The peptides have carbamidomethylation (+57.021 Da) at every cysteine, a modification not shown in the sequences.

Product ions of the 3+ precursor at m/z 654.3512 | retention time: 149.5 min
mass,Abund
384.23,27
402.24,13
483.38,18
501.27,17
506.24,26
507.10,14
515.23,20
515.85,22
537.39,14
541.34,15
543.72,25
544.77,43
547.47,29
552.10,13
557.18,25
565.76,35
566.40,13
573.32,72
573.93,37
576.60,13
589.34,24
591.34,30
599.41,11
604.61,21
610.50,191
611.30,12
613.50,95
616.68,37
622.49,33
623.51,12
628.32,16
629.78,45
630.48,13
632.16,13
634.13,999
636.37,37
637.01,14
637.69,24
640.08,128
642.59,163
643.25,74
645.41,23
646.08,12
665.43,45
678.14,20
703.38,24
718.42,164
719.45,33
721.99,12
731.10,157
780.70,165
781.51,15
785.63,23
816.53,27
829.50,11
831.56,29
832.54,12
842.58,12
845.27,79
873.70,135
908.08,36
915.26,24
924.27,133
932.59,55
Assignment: (carb)-ATGEVMAIGRTLEESLLK
How sure: 85%
Next best: something unlisted (prob. 15%)
Modified residues: carbamylation on the N-terminus
Precursor error: +0.9 ppm
Explained intensity: 37%
Bonds covered: 12 of 17
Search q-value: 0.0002
Protein's organism: Bacillus subtilis
Order taken from the database: G3-E4, G9-R10, E14-L17
Marked peaks:
589.34 y5
718.42 y6
831.56 y7
932.59 y8
665.43 y12++
731.10 y13++
780.70 y14++
873.70 y16++
924.27 y17++
703.38 b7
816.53 b8
622.49 b12++
908.08 b17++
610.50 y17-H2O+++
384.23 b4-H2O
613.50 b12-H2O++
719.45 y6 isotope
832.54 y7 isotope

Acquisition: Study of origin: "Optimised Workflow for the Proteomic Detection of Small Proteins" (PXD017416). The sample originates from Bacillus subtilis subsp. subtilis str. 168. Conditions of this sample: strain: 168 trp+; material: cells; extract: Lys-C digest; method: LTQ Orbitrap Elite, CID. Fragmented by CID. The fragment scans are low resolution (about ±0.5 m/z).